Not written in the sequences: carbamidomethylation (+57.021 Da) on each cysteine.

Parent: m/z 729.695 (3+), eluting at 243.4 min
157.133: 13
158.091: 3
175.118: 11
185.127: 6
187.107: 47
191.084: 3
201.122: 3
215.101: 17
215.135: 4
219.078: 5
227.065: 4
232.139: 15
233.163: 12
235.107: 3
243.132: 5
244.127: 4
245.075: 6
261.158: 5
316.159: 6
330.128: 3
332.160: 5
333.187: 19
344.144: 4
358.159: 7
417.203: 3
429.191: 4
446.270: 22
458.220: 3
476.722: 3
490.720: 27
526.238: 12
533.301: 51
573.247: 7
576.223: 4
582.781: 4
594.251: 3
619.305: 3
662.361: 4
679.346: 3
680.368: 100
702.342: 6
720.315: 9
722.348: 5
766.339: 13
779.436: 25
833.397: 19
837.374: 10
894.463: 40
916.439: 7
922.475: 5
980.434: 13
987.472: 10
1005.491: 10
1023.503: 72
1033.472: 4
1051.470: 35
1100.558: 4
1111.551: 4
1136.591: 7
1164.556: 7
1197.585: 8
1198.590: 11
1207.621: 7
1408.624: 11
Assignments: no assignments
Putative IDs: no reliable match
Precursor neutral mass: 2186.063 Da

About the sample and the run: Material from Phormidium sp. OSCR was analysed. Digested with trypsin. MS2 spectra: HCD, acquired on Q Exactive.